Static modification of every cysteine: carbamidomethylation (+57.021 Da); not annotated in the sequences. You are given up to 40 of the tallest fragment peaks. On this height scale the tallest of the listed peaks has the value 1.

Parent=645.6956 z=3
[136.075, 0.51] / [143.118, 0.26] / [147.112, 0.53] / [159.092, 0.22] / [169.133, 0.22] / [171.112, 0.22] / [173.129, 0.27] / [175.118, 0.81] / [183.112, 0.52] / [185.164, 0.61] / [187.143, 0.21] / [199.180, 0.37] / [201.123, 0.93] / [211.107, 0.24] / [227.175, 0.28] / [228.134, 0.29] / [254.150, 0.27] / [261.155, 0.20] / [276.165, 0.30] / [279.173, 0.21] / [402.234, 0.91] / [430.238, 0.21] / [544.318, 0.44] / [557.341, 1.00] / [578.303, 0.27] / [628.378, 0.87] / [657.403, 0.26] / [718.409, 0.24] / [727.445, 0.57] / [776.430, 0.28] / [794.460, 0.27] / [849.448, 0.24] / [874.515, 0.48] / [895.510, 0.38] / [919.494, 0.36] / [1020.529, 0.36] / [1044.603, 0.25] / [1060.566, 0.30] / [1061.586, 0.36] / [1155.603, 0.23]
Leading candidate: KTNELQVQVTHLLAANR
Assignment confidence: strong, 90%
Modified residues: none; Elemental formula: C83H143N27O26; Calculated monoisotopic mass: 1934.0698 Da; Mass error: -2.5 ppm; Explained intensity: 14%; Bonds covered: 5 of 16; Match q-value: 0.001; Neutral mass: 1934.065 Da
Peak labels: 175.118 [y1], 544.318 [y5], 657.403 [y6], 794.460 [y7], 895.510 [y8]

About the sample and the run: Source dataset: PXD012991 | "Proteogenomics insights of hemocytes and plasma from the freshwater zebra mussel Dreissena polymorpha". Organism: Dreissena polymorpha. The digest was prepared with trypsin. Measured on Q Exactive.